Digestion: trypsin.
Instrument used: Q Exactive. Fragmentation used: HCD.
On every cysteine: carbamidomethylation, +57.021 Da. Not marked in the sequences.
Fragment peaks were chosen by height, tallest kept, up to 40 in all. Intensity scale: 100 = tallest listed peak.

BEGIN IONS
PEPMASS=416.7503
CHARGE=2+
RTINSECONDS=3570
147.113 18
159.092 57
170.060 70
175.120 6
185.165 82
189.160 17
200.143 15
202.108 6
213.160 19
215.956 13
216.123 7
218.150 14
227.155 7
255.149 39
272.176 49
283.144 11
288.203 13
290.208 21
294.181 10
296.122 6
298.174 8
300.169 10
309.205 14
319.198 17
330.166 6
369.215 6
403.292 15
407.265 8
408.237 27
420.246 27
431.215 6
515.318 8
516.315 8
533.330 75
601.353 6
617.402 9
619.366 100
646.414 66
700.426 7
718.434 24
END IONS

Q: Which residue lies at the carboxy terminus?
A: Lysine (K).

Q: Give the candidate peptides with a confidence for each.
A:
* WLLTTAK [0.99]

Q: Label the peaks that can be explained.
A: [(147.113, "y1+"), (159.092, "W immonium"), (218.150, "y2+"), (272.176, "a2+"), (300.169, "b2+"), (319.198, "y3+"), (408.237, "parent-NH3++"), (420.246, "y4+"), (515.318, "y5-H2O+"), (533.330, "y5+"), (646.414, "y6+")]

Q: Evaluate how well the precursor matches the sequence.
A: Taking 416.7500 as the calculated m/z, the error equals +0.7 ppm.

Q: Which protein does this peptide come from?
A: Haptoglobin (HP, Q2TBU0), residues 191 to 197.

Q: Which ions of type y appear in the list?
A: y1, y2, y3, y4, y5 and y6.